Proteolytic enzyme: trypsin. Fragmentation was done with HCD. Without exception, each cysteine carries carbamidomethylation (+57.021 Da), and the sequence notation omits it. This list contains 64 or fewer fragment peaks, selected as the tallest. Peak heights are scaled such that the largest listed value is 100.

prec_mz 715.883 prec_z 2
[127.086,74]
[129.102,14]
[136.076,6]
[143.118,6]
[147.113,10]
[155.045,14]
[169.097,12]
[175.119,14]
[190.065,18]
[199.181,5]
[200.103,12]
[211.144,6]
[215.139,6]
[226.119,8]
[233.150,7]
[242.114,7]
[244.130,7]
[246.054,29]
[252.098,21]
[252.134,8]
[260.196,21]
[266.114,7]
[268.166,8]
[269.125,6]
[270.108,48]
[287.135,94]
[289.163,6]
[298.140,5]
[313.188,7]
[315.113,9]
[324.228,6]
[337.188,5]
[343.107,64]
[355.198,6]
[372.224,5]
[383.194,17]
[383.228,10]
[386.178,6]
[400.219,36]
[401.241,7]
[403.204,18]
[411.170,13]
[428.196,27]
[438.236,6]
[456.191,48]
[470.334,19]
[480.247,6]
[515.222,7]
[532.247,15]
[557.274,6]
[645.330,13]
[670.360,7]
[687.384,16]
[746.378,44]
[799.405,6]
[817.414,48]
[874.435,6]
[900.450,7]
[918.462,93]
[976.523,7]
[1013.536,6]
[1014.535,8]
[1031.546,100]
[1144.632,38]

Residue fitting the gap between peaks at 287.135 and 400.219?
The spacing of 113.084 matches leucine or isoleucine (L/I), whose residue mass is 113.084.

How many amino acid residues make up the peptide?
Its length is 12 residues.

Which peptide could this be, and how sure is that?
* (carb)-DKILTATIENNR	99%

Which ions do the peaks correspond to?
mz,ion
175.119,y1
289.163,y2
403.204,y3
532.247,y4
645.330,y5
746.378,y6
817.414,y7
918.462,y8
1031.546,y9
1144.632,y10
287.135,b2
400.219,b3
386.178,y3-NH3
515.222,y4-NH3
799.405,y7-H2O
900.450,y8-H2O
1013.536,y9-H2O
269.125,b2-H2O
270.108,b2-NH3
383.194,b3-NH3
372.224,a3
215.139,int. LT
1014.535,y9-H2O M+1

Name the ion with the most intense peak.
The m/z 1031.546 peak is y9, meaning the last 9 residues (LTATIENNR), charge 1+.

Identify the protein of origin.
Keratin, type I cytoskeletal 13 (KRT13, P13646), residues 164 to 175.

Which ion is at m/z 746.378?
m/z: 746.378 | Ion: y6 | Description: the last 6 residues (TIENNR), charge 1+

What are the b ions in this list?
b2 and b3.